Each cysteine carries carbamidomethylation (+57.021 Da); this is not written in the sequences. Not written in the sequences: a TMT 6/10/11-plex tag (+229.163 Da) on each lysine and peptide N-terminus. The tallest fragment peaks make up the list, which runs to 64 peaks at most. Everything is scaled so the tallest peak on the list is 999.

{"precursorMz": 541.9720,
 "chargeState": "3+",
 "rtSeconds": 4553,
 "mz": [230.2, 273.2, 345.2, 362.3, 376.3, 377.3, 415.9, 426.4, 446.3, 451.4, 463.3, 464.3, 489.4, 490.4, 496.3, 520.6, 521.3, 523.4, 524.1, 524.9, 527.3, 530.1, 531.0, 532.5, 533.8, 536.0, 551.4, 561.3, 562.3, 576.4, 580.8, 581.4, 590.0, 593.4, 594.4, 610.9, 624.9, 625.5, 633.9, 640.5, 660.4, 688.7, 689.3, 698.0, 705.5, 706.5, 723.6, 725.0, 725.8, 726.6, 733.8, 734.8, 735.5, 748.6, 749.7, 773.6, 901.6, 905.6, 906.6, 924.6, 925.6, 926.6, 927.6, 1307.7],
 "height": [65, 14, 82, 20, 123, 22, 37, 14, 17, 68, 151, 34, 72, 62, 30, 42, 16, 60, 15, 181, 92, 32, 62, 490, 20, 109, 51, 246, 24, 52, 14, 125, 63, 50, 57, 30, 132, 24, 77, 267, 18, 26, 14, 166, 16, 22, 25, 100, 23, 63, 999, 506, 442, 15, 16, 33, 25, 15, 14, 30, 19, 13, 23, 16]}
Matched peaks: {"362.3": "y4(2+)", "376.3": "y1", "377.3": "y1+i", "415.9": "b6(2+)", "451.4": "b7(2+)", "463.3": "y2", "464.3": "y2+i", "524.9": "b8(2+)", "536.0": "prec-18(3+)", "561.3": "a3", "576.4": "y3", "581.4": "b9(2+)", "624.9": "b10(2+)", "660.4": "b4", "706.5": "y4-17", "723.6": "y4", "773.6": "b5", "901.6": "b7"}
Proposed sequence: ACQALGAM(+15.99)LSK
How sure: 90%
Monoisotopic mass: 1622.8890 Da
Precursor error: +3.2 ppm
Share of listed intensity explained: 25%
Bond coverage: 7 of 10
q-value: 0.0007
Protein match: Negative elongation factor C/D (NELFCD, Q8IXH7)
Position in protein: 292-302
Precursor neutral mass: 1622.894 Da
Residues the ladder does not order: A1-A4

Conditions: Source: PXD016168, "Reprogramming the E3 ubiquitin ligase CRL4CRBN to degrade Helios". Organism: Homo sapiens. Sample details: run type: fraction series; strain: Jurkat; material: cells; health: T-cell acute lymphoblastic leukemia cell line; time: 4 hours; tmt channels: vehicle (DMSO) x3, ALV1 1 µM, ALV2 1 µM; fraction: 19. The protease used was trypsin. Instrument = Orbitrap Fusion Lumos; fragmentation = CID. The fragment scans are low resolution (about ±0.5 m/z).